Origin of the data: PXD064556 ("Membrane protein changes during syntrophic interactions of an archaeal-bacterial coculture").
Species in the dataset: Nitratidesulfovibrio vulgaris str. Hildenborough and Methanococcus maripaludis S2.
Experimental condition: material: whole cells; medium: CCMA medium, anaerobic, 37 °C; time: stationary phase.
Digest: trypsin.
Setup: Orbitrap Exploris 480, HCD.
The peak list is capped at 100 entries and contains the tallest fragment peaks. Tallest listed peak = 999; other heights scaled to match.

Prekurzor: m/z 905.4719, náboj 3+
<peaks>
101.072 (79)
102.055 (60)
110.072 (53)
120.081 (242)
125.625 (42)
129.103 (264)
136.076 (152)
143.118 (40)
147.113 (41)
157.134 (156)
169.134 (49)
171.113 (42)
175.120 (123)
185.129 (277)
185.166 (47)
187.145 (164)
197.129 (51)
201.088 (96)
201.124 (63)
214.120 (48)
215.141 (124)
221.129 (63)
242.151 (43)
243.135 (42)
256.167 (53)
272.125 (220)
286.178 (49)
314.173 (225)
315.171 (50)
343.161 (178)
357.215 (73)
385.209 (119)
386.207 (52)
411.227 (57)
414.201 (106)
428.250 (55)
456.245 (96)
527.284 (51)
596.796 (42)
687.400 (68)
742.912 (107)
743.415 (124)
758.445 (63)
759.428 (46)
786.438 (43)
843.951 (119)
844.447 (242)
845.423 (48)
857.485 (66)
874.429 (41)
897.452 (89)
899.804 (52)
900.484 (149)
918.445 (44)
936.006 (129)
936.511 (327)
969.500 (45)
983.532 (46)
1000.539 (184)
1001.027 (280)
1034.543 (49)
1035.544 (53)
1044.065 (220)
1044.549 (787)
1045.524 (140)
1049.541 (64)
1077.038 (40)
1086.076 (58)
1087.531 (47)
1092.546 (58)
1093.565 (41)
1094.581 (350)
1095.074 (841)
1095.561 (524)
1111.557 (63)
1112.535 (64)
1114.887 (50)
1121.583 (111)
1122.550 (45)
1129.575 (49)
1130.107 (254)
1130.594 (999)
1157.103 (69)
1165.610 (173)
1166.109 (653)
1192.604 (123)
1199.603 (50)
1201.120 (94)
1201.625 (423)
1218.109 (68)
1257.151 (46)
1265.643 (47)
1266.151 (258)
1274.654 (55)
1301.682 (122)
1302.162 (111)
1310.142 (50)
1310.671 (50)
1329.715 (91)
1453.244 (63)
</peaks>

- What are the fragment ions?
  immonium Q: 101.072
immonium E: 102.055
a(2): 157.134
y(1): 175.120
b(2): 185.129
AAA internal: 214.120
AAL internal: 256.167
AEA internal: 272.125
a(3): 286.178
b(3): 314.173
AEAA internal: 343.161
a(4): 357.215
b(4): 385.209
a(5): 428.250
b(5): 456.245
b(6): 527.284
y(14)^2+: 742.912
y(14)^2+ isotope: 743.415
y(7): 786.438
y(16)^2+: 843.951
y(8): 857.485
precursor-NH3^3+: 899.804
y(17)^2+: 900.484
y(18)^2+: 936.006
y(19)^2+: 1000.539
y(20)-NH3^2+: 1035.544
y(21)^2+: 1094.581
y(21)^2+ isotope: 1095.074
y(22)-NH3^2+: 1121.583
y(23)^2+: 1165.610
y(24)-NH3^2+: 1192.604
y(24)^2+: 1201.120
y(25)^2+: 1265.643

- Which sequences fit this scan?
  IAEAAATSEAISDEVARTAAALAEQVR
Chance of being right: 0.99
Not ruled out: nothing close

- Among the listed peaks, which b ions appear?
  b2, b3, b4, b5 and b6.